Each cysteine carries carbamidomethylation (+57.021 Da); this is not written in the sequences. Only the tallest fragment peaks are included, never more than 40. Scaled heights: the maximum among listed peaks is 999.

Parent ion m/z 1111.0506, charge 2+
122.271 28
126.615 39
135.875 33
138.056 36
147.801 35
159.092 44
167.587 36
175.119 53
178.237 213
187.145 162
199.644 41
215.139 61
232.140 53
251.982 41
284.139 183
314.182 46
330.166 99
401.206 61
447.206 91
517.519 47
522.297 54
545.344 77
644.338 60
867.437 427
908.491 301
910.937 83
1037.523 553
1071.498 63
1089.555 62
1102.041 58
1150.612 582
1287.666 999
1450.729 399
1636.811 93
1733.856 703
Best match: TIDASPWYHIESFETLVGR - confident, 99%
PTMs: none | Formula: C102H149N25O31 | Error: +0.7 ppm | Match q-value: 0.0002 | Neutral mass: 2220.087 Da | Residues whose order the peaks leave open: T1-I2, S12-E14, T15-V17
Matched peaks: 159.092 W immonium, 175.119 y1, 187.145 a2, 215.139 b2, 232.140 y2, 284.139 internal-PW, 314.182 y3-NH3, 330.166 b3, 401.206 b4, 447.206 internal-PWY, 545.344 y5, 644.338 y11++, 867.437 y14++, 908.491 y8, 1037.523 y9, 1071.498 b9, 1102.041 precursor-H2O++, 1150.612 y10, 1287.666 y11, 1450.729 y12, 1636.811 y13, 1733.856 y14

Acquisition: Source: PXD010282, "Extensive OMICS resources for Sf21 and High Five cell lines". The study covers Spodoptera frugiperda and Trichoplusia ni. The sample: strain: High Five; material: cells; extract: tryptic peptides, high pH reversed-phase prefractionated; method: MaxQuant Andromeda peak list, HCD FTMS. Protein digestion was performed with trypsin. Fragments with a clear isotope pattern were recalculated as singly charged ions.